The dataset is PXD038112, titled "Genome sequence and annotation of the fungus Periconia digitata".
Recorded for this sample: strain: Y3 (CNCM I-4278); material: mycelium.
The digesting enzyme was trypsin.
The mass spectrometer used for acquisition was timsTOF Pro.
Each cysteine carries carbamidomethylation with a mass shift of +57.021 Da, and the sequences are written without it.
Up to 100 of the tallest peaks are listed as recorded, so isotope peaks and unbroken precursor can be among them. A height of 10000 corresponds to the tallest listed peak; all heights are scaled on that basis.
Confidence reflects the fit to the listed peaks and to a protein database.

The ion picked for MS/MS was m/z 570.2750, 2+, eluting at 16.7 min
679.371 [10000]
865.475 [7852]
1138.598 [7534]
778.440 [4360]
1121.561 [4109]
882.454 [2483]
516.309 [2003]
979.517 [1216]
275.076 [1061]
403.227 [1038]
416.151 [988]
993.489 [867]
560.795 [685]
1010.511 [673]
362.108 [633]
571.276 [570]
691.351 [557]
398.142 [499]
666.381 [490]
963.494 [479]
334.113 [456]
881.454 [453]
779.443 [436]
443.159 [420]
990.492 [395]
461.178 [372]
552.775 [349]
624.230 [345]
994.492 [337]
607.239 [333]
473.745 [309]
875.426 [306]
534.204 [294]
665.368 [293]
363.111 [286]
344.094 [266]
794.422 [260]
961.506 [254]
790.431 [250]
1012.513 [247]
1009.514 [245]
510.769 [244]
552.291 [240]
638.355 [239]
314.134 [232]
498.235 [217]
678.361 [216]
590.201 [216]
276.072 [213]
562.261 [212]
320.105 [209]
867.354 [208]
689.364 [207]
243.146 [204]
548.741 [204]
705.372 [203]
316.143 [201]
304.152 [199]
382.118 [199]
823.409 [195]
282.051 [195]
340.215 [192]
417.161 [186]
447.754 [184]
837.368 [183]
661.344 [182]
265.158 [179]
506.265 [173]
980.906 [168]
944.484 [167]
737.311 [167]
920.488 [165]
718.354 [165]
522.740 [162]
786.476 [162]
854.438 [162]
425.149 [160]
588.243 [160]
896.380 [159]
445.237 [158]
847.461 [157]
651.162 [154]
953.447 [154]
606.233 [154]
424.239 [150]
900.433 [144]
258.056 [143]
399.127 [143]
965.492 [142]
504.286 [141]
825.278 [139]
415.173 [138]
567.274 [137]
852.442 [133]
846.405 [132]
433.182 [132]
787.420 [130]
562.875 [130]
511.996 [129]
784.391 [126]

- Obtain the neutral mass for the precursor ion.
  Take the m/z, subtract 1.00728, multiply what remains by 2, and you get 1138.535 Da.

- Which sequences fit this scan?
  CNSVYIVER (secure, 99%)

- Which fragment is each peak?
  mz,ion
403.23,y3
516.31,y4
679.37,y5
778.44,y6
865.48,y7
979.52,y8
275.08,b2
362.11,b3
461.18,b4
624.23,b5
847.46,y7-H2O
424.24,y7-H2O²⁺
961.51,y8-H2O
258.06,b2-NH3
344.09,b3-H2O
606.23,b5-H2O
334.11,a3
433.18,a4
363.11,b3 M+1
779.44,y6 M+1

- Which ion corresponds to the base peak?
  The peak at m/z 679.371 is assigned to y5, which represents the last 5 residues (YIVER), charge 1+.

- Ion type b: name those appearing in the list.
  b2, b3, b4 and b5.